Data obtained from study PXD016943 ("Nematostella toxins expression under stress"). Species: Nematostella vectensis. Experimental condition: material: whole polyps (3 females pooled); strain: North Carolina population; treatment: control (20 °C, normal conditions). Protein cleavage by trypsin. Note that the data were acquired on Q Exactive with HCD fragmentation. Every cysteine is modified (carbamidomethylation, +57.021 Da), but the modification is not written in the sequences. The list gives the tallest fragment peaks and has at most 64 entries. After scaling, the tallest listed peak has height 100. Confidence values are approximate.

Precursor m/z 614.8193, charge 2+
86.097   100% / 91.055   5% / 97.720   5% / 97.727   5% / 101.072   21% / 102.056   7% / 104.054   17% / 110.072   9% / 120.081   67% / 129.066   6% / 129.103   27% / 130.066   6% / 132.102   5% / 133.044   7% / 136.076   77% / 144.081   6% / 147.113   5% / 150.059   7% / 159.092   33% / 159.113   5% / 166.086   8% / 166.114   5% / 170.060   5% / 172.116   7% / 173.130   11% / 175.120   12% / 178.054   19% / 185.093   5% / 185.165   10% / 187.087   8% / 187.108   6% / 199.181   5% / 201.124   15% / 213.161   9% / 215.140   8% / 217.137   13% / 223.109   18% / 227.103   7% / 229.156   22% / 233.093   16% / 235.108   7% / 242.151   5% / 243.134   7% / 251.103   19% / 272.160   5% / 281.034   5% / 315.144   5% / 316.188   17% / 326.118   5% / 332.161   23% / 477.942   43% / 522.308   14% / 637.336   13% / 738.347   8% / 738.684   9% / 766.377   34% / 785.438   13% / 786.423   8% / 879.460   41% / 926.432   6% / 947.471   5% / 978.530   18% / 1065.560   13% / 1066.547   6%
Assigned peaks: 86.10 (imm L/I), 136.08 (imm Y), 120.08 (imm F), 879.46 (y7+), 766.38 (y6+), 332.16 (b3-H2O+), 251.10 (b2+), 223.11 (a2+), 978.53 (y8+), 233.09 (b2-H2O+), 201.12 (internal-SL), 522.31 (y4+), 637.34 (y5+), 1065.56 (y9+), 175.12 (y1+), 173.13 (internal-SL-CO), 185.17 (internal-VL-CO), 213.16 (internal-VL), 215.14 (internal-LE-CO), 102.06 (imm E), 243.13 (internal-LE), 235.11 (internal-FS), 187.11 (internal-SV), 159.11 (internal-SV-CO)
Shortlist:
1. YSVLEDFSLR, probability 99%
Formula: C56H85N13O18
Calculated mass: 1227.6136 Da
Share of listed intensity explained: 57%
Bonds covered: 7 of 9
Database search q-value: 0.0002
Source protein: Uncharacterized protein (NEMVEDRAFT_v1g241555, A7RYG2)
Protein positions: 247-256
Protein's organism: Nematostella vectensis
Measured neutral mass: 1227.624 Da
Order not shown by the fragments: F7-L9